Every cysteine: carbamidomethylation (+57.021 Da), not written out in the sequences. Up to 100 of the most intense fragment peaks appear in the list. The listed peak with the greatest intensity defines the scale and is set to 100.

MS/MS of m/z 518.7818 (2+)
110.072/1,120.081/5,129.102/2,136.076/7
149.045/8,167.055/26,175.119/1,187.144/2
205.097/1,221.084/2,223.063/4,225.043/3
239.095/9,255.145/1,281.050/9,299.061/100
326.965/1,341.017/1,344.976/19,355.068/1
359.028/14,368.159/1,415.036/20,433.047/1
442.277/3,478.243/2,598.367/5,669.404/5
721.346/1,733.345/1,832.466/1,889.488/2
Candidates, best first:
- FGYAGVGLPR (0.90)
Modifications: none
Chemical formula: C49H73N13O12
Precursor mass error: -1.1 ppm
Cleavages seen: 6 of 9
From protein: Dihydroorotate dehydrogenase (quinone), mitochondrial (A0A0F7SIS7)
Position in protein: 420-429
Organism: Phaffia rhodozyma
Observed mass: 1035.549 Da
Residues whose order the peaks leave open: G5-V6, G7-P9
Identified fragments: imm. F = 120.081, imm. Y = 136.076, y1 = 175.119, b2 = 205.097, y2-17 = 255.145, b3 = 368.159, y4 = 442.277, y6 = 598.367, y7 = 669.404, y8 = 832.466, y9 = 889.488

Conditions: The sample derives from Phaffia rhodozyma. Sample details: strain: CBS 6938; genotype: wild type; material: cells; time: 12 h culture; extract: K-ε-GG ubiquitin remnant peptide enrichment. The peptides result from digestion with trypsin. Tandem mass spectra were obtained on Q Exactive HF-X by means of HCD fragmentation.